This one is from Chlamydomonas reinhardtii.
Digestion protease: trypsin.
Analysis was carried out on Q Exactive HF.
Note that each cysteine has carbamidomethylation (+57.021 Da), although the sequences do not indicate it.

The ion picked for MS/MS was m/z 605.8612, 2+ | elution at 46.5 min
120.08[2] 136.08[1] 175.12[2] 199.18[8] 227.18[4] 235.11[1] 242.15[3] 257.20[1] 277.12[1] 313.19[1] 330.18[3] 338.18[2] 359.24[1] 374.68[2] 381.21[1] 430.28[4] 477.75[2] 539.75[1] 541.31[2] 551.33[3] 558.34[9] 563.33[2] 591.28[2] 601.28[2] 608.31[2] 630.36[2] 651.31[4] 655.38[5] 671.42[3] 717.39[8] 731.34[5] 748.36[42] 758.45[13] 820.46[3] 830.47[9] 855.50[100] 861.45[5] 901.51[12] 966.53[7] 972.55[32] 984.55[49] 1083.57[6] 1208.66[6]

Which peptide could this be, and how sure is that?
IIEPSLQALAR
Match confidence: secure
Close rivals: n/a

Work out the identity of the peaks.
| m/z | ion |
|---|---|
| 175.12 | y1 |
| 199.18 | a2 |
| 227.18 | b2 |
| 242.15 | internal LQ |
| 313.19 | internal LQA |
| 359.24 | y3 |
| 430.28 | y4 |
| 541.31 | y5-NH3 |
| 558.34 | y5 |
| 671.42 | y6 |
| 758.45 | y7 |
| 855.50 | y8 |
| 966.53 | y9-H2O |
| 984.55 | y9 |

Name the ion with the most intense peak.
Ion y8 is the peak at m/z 855.50: the last 8 residues (PSLQALAR), charge 1+.

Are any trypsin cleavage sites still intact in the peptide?
It has none.

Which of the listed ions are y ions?
y1, y3, y4, y5, y6, y7, y8 and y9.

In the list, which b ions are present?
b2.